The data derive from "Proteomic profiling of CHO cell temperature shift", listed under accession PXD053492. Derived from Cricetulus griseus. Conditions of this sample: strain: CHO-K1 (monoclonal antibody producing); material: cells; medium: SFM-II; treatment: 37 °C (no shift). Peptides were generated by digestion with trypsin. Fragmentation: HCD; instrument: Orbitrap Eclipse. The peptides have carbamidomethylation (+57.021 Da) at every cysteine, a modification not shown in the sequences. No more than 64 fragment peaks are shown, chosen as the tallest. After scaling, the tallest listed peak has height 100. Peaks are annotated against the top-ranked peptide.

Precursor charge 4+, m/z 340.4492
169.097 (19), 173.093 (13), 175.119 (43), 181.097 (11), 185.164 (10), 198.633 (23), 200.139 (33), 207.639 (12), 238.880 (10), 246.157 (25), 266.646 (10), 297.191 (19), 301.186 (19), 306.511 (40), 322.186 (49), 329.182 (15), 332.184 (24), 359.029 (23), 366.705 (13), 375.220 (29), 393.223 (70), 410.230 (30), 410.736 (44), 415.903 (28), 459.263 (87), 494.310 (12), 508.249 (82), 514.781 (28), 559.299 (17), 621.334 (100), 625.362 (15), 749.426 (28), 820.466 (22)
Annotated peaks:
175.12 y1 +R
322.19 y2 +F
393.22 y3 +A
508.25 y4 +D
621.33 y5 +I
749.43 y6 +K
375.22 y6++
820.47 y7 +A
410.74 y7++
459.26 y8++ +P
306.51 y8+++
559.30 y10++ +AE
415.90 y11+++ +K
366.71 y6-NH3++
514.78 y9-H2O++
169.10 int. PA
200.14 int. KA
297.19 int. PAK
329.18 int. KAE
Proposed sequence: IKAEPAKIDAFR
Probability: 0.99
Modifications: none; Formula: C62H103N17O17; Theoretical neutral mass: 1357.7718 Da; Precursor mass error: -3.0 ppm; Intensity explained: 76%; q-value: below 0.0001; Neutral mass: 1357.768 Da; Stretches of unproven order: A3-E4